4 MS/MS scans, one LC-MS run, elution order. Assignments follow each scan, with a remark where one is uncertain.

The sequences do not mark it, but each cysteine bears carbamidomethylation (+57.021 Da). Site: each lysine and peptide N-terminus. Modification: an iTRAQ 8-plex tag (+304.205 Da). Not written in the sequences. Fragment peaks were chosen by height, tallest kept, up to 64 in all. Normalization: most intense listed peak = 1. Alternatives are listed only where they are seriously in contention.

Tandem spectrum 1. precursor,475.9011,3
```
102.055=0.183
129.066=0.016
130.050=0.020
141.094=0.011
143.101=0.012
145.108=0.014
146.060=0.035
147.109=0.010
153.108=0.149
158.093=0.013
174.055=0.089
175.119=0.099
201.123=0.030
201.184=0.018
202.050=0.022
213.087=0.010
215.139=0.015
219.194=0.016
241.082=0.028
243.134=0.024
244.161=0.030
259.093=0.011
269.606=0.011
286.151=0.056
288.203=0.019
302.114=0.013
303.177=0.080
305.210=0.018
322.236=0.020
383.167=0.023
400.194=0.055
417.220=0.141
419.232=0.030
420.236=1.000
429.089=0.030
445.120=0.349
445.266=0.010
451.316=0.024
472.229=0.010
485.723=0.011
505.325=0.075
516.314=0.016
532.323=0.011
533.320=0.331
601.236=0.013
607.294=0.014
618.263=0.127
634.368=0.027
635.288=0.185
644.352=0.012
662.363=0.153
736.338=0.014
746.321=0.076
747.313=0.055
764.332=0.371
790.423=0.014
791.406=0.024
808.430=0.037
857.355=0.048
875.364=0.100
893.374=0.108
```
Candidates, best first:
1. DLEEW[Dioxidation]NQR | probable
Matched peaks:
m/z 102.055: immonium E
m/z 158.093: y1-NH3
m/z 175.119: y1
m/z 215.139: int LE-CO
m/z 241.082: int EE-H2O
m/z 243.134: int LE
m/z 259.093: int EE
m/z 286.151: y2-NH3
m/z 303.177: y2
m/z 305.210: cleaved tag
m/z 400.194: y3-NH3
m/z 417.220: y3
m/z 420.236: b1
m/z 505.325: a2
m/z 533.320: b2
m/z 618.263: y4-NH3
m/z 634.368: a3
m/z 635.288: y4
m/z 644.352: b3-H2O
m/z 662.363: b3
m/z 746.321: y5-H2O
m/z 747.313: y5-H2O isotope
m/z 764.332: y5
m/z 791.406: b4
m/z 875.364: y6-H2O
m/z 893.374: y6

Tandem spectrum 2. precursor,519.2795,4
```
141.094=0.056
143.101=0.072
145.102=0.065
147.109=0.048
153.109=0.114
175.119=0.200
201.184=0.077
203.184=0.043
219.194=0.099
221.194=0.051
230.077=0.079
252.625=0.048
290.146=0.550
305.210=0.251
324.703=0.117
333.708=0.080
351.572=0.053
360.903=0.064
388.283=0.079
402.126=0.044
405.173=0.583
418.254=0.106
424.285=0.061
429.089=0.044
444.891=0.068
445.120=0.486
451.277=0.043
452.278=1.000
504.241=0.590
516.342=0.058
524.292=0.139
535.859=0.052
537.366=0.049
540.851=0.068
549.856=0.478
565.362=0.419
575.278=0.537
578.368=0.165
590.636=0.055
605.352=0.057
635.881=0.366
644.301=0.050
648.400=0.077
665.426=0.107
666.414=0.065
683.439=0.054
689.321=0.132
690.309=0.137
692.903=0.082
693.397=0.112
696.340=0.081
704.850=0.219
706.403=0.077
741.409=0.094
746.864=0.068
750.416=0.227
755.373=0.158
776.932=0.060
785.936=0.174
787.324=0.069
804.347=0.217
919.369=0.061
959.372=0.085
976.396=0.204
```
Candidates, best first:
1. FLTKGDNN[Deamidated]AVDDR | uncertain
2. FLTKGDN[Deamidated]NAVDDR | uncertain
Matched peaks (top candidate):
m/z 175.119: y1
m/z 230.077: int DN
m/z 252.625: y4++
m/z 290.146: y2
m/z 305.210: cleaved tag
m/z 402.126: int GDNN[Deamidated]
m/z 405.173: y3
m/z 424.285: a1
m/z 452.278: b1
m/z 504.241: y4
m/z 537.366: a2
m/z 540.851: b4-H2O++
m/z 549.856: b4++
m/z 565.362: b2
m/z 575.278: y5
m/z 578.368: b5++
m/z 605.352: int KGD
m/z 635.881: b6++
m/z 648.400: b3-H2O
m/z 666.414: b3
m/z 690.309: y6
m/z 692.903: b7++
m/z 693.397: b7++ isotope
m/z 696.340: y10-NH3++
m/z 704.850: y10++
m/z 706.403: int TKGD
m/z 741.409: b8-H2O++
m/z 746.864: y11-NH3++
m/z 750.416: b8++
m/z 755.373: y11++
m/z 776.932: b9-H2O++
m/z 785.936: b9++
m/z 787.324: y7-NH3
m/z 804.347: y7
m/z 919.369: y8
m/z 959.372: y9-NH3
m/z 976.396: y9

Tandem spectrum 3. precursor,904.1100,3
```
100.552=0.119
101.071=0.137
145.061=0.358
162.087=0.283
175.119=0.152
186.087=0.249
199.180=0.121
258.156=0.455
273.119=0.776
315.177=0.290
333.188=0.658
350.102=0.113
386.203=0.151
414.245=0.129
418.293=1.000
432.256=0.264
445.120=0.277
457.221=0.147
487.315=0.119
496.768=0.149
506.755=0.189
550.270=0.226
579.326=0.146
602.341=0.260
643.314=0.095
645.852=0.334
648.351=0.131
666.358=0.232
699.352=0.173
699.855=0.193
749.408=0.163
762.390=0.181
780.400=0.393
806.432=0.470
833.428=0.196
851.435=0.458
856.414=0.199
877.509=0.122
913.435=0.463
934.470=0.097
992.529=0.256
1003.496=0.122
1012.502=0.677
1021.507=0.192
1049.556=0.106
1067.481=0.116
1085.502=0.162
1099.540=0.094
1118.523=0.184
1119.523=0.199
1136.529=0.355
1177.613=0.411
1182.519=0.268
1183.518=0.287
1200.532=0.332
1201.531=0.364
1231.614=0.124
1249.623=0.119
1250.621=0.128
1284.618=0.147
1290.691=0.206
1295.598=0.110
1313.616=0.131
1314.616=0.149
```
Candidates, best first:
1. LCDFGVSGQLIDSM[Dioxidation]ANSFVGTR | outside chance
Matched peaks:
m/z 101.071: immonium Q
m/z 175.119: y1
m/z 258.156: y2-H2O
m/z 273.119: int SGQ
m/z 315.177: y3-H2O
m/z 333.188: y3
m/z 386.203: int SGQL
m/z 414.245: y4-H2O
m/z 418.293: b1
m/z 432.256: y4
m/z 579.326: y5
m/z 648.351: y6-H2O
m/z 666.358: y6
m/z 762.390: y7-H2O
m/z 780.400: y7
m/z 833.428: y8-H2O
m/z 851.435: y8
m/z 1250.621: b9-H2O

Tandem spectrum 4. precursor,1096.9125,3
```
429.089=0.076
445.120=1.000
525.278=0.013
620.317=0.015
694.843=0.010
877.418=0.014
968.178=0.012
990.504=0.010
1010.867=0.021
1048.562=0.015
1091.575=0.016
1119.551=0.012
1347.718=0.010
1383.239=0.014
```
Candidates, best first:
1. AEDQELESLSAIEAELEKVAHQLQ | uncertain
Matched peaks:
m/z 525.278: y4
m/z 620.317: b3
m/z 877.418: b5
m/z 990.504: b6
m/z 1119.551: b7

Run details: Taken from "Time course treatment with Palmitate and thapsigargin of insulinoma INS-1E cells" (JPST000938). This one is from Rattus rattus. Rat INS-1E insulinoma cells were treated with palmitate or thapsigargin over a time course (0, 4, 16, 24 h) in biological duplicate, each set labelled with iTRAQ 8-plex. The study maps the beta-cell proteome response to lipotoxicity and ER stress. Recorded for this sample: material: INS-1E insulinoma cells; strain: INS-1E. The peptides result from digestion with trypsin. MS2 spectra: HCD, acquired on LTQ Orbitrap Velos.